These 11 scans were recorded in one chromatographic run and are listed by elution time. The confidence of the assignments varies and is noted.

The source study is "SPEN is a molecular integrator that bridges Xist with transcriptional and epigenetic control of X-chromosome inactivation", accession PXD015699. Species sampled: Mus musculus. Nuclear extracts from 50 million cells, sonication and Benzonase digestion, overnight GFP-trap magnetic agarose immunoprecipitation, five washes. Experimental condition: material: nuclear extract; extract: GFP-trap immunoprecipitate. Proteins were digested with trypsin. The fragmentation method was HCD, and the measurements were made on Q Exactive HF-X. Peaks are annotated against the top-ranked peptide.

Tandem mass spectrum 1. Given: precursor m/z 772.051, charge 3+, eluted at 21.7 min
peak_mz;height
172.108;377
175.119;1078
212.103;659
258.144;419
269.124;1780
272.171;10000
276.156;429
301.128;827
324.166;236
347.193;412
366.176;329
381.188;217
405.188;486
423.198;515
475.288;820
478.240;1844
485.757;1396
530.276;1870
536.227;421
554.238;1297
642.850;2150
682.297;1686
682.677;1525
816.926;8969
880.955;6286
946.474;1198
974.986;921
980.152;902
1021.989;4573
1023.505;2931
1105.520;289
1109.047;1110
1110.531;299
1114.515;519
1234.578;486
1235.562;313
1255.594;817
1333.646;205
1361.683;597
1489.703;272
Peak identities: 175.119 y1 | 212.103 b3 | 269.124 b4 | 272.171 y2 | 366.176 b5 | 405.188 b6-18 | 423.198 b6 | 530.276 y10^2 | 536.227 b7-18 | 554.238 b7 | 642.850 y12^2 | 682.297 b9 | 816.926 y16^2 | 880.955 y18^2 | 946.474 y19^2 | 974.986 y20^2 | 1021.989 b23^2 | 1023.505 y21^2 | 1109.047 y24^2 | 1255.594 b15
First choice: PGGGPGMGAPGGHPKPPHRGGGEPR
Certainty: probable, 90%
Theoretical neutral mass: 2313.1297 Da
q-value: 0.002
From protein: Splicing factor, proline- and glutamine-rich (Sfpq, Q8VIJ6)
Observed mass: 2313.131 Da

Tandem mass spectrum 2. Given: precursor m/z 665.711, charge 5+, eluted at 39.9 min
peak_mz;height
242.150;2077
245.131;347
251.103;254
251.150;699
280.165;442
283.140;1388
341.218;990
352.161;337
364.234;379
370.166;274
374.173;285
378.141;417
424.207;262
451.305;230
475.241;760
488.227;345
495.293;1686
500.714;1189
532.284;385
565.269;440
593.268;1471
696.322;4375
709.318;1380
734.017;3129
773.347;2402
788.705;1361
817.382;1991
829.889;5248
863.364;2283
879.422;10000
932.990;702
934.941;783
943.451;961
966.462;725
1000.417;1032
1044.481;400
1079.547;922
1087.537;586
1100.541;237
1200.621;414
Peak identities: 283.140 internal-PGQ | 374.173 b7^2 | 378.141 internal-S[+79.9663]PI | 475.241 y3 | 495.293 b5-98 | 500.714 y8^2 | 593.268 b5 | 696.322 y19^3 | 734.017 y20^3 | 817.382 y22^3 | 863.364 y7 | 1000.417 y8
First choice: SKS[+79.9663]PIPGQSYLGTERPSSVSSVHSEGDYHR
Certainty: favoured, 70%
Other possibilities: S[+79.9663]KSPIPGQSYLGTERPSSVSSVHSEGDYHR, outside chance, 15%
These differ only in where the modification sits.
From protein: Nuclear receptor corepressor 1 (Ncor1, Q60974)
Observed mass: 3323.519 Da

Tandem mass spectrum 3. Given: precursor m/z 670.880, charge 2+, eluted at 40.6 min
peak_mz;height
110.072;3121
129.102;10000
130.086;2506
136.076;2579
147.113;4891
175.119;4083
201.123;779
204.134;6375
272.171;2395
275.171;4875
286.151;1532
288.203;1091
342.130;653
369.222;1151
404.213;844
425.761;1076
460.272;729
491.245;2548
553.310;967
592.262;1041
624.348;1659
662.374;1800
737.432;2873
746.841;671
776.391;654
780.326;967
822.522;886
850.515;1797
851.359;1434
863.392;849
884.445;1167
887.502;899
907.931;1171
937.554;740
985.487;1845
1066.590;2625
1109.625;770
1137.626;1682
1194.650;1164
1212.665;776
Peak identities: 129.102 y1-18 | 130.086 y1-17 | 147.113 y1 | 201.123 internal-LS | 204.134 y2 | 275.171 y3 | 286.151 b2 | 369.222 b7^2 | 404.213 y4 | 425.761 b8^2 | 460.272 b9-18^2 | 491.245 y5 | 553.310 b5 | 624.348 b6 | 662.374 p-17^2 | 737.432 b7 | 822.522 a8 | 850.515 b8 | 937.554 b9 | 1066.590 b10 | 1109.625 a11 | 1137.626 b11 | 1194.650 b12
First choice: REPAVALLSEAGK
Certainty: favoured, 75%
Observed mass: 1339.745 Da

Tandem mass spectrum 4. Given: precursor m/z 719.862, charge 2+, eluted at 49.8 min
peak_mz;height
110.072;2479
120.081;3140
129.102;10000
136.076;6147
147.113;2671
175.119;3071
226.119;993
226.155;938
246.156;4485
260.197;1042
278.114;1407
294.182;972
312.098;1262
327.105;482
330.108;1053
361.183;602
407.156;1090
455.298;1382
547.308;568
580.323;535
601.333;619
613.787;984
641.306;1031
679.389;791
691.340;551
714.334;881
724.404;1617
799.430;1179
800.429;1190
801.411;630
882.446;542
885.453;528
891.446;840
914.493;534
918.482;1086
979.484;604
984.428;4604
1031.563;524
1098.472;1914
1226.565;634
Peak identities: 110.072 H immonium | 120.081 F immonium | 129.102 y1-18 | 136.076 Y immonium | 147.113 y1 | 260.197 y2 | 278.114 b2 | 407.156 b3 | 724.404 y6 | 918.482 y8 | 1031.563 y9
First choice: YNELGHPFGYLK with an M+1 precursor
Certainty: secure, 99%
Theoretical neutral mass: 1436.7089 Da
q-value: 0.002
From protein: Integrator complex subunit 6 (Ints6, Q6PCM2)
Observed mass: 1437.709 Da (M+1 peak)

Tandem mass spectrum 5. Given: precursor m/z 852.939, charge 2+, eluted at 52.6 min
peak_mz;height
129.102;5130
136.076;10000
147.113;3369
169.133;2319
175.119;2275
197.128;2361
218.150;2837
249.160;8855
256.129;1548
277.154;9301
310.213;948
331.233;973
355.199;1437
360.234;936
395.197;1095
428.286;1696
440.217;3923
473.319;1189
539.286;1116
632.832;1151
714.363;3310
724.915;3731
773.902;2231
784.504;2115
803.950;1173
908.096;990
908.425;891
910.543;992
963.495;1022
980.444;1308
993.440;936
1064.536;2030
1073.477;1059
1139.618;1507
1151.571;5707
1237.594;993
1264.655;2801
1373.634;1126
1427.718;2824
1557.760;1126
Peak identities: 129.102 y1-18 | 136.076 Y immonium | 147.113 y1 | 218.150 y2 | 249.160 a2 | 277.154 b2 | 331.233 y3 | 440.217 b3 | 632.832 y11^2 | 714.363 y12^2 | 963.495 y8 | 1064.536 y9 | 1151.571 y10 | 1264.655 y11 | 1373.634 b11 | 1427.718 y12 | 1557.760 b13
First choice: YLYLSTMERSELAK with an M+1 precursor
Certainty: secure, 99%
Theoretical neutral mass: 1702.8600 Da
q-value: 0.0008
From protein: Cleavage and polyadenylation specificity factor subunit 1 (Cpsf1, Q9EPU4)
Observed mass: 1703.863 Da (M+1 peak)

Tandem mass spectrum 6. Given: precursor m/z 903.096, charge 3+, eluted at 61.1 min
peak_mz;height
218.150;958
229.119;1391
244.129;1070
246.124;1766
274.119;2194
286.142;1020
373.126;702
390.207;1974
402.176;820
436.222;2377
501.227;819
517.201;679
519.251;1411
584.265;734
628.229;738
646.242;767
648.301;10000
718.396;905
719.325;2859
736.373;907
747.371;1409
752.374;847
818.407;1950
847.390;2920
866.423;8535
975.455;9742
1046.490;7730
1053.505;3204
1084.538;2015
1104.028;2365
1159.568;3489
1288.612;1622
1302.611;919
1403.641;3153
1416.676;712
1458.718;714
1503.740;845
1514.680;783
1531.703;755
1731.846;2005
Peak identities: none made
First choice: not identified
Observed mass: 2706.266 Da

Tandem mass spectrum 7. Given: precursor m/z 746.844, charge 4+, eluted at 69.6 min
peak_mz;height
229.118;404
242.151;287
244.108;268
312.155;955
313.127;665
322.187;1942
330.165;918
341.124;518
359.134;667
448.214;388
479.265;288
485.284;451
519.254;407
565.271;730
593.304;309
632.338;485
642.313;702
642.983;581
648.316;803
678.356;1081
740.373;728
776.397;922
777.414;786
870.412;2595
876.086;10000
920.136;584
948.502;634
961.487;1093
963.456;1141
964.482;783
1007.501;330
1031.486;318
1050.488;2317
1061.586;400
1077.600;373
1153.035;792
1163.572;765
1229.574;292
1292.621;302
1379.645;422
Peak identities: 244.108 internal-GW | 322.187 y2 | 341.124 b3-18 | 359.134 b3 | 565.271 y4 | 678.356 y5 | 876.086 y22^3 | 1229.574 y20^2
First choice: DGWPAM[+15.9949]CIHGD[-18.0106]KSQPERDWVLNEFR
Certainty: outside chance, 10%
Other possibilities: DGWPAM[+15.9949]CIHGDKSQPE[-18.0106]RDWVLNEFR, outside chance, 10%; DGWPAM[+15.9949]CIHGDKS[-18.0106]QPERDWVLNEFR, outside chance, 10%; DGWPAM[+15.9949]CIHGDKSQPERD[-18.0106]WVLNEFR, outside chance, 10%
These differ only in where the modification sits.
Observed mass: 2983.347 Da

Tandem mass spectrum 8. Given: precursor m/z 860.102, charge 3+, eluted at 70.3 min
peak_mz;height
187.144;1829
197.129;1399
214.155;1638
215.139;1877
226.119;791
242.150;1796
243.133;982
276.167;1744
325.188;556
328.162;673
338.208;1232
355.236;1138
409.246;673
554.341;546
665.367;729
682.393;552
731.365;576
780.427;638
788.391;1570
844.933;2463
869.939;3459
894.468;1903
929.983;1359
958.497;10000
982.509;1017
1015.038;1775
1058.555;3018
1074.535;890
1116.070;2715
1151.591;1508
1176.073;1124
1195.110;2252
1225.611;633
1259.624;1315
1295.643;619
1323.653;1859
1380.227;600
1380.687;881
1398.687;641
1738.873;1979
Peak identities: 215.139 a2 | 226.119 internal-GPA | 243.133 b2 | 276.167 y4^2 | 325.188 internal-GPAV | 780.427 y7 | 869.939 y17^2 | 982.509 y9 | 1380.687 y13-18 | 1398.687 y13 | 1738.873 y17
First choice: ELASNGPAVPATASSEIMASAAKEFK with an M+1 precursor
Certainty: uncertain, 60%
Observed mass: 2577.284 Da (M+1 peak)

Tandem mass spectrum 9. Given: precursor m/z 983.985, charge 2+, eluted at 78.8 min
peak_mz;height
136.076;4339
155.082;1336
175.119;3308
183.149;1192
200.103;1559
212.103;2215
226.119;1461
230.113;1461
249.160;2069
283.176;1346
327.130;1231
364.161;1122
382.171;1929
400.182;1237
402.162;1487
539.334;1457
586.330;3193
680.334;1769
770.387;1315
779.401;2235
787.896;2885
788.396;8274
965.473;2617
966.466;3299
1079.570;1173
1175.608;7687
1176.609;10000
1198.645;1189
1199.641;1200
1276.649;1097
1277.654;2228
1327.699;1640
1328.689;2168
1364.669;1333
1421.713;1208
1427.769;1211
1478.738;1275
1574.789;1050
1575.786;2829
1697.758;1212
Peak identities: 136.076 Y immonium | 175.119 y1 | 212.103 internal-PGG | 230.113 internal-SAA | 249.160 a2 | 327.130 internal-DPGG | 400.182 internal-PGGST | 680.334 y6 | 779.401 y7 | 787.896 y16^2 | 788.396 y16^2 isotope | 965.473 y9 | 1175.608 y11 | 1176.609 y11 isotope | 1276.649 y12 | 1277.654 y12 isotope | 1574.789 y16 | 1575.786 y16 isotope
First choice: IYDPGGSTPLGEVSAAFER with an M+1 precursor
Certainty: probable, 90%
Theoretical neutral mass: 1964.9480 Da
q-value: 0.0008
From protein: TNFAIP3-interacting protein 1 (Tnip1, Q9WUU8)
Observed mass: 1965.955 Da (M+1 peak)

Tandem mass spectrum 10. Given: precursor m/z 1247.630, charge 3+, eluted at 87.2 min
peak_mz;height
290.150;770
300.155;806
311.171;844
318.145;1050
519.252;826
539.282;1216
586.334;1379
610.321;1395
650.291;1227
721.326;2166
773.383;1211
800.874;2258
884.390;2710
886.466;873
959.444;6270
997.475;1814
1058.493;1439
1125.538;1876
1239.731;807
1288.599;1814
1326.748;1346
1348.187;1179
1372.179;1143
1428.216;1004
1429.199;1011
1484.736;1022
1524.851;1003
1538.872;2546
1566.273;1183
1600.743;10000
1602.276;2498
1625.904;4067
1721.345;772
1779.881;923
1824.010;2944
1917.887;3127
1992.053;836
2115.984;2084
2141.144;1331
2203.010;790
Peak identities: 300.155 b3 | 311.171 internal-PAAA | 318.145 internal-PGY | 519.252 y4 | 539.282 b6 | 610.321 b7 | 650.291 y5 | 721.326 y6 | 773.383 b8 | 800.874 y13^2 | 884.390 y7 | 886.466 b9 | 959.444 y16^2 | 997.475 y8 | 1058.493 y18^2 | 1125.538 y9 | 1288.599 y10 | 1428.216 y24^2 | 1484.736 y25^2 | 1538.872 b14 | 1566.273 y26^2 | 1600.743 y13 | 1625.904 b15 | 1721.345 y30^2 | 1824.010 b17 | 1917.887 y16 | 2115.984 y18 | 2141.144 b20 | 2203.010 y19
First choice: ALDPAAAYLLQR[+14.0157]QLSPTPGYPSQYQLYAMENTR
Certainty: favoured, 80%
Observed mass: 3739.868 Da

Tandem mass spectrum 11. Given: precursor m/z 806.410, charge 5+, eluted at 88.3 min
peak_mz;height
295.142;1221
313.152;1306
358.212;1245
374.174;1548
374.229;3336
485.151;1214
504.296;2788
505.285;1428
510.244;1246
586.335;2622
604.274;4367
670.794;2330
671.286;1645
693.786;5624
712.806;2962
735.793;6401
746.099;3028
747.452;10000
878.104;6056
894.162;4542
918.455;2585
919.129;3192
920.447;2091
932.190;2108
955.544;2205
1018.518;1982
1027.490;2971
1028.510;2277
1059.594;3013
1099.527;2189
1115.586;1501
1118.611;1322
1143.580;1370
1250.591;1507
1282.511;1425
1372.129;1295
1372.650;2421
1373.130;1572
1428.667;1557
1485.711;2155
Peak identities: 374.229 y7^2 | 747.452 y7 | 1059.594 y10 | 1372.129 b23^2 | 1428.667 b24^2
First choice: CM[+15.9949]SQALHTFQND[-18.0106]IHVYPIWLCPFILPSQPGLVHPK
Certainty: outside chance, 15%
Other possibilities: CM[+15.9949]S[-18.0106]QALHTFQNDIHVYPIWLCPFILPSQPGLVHPK, outside chance, 10%; CM[+15.9949]SQALHT[-18.0106]FQNDIHVYPIWLCPFILPSQPGLVHPK, outside chance, 10%
These differ only in where the modification sits.
Observed mass: 4027.014 Da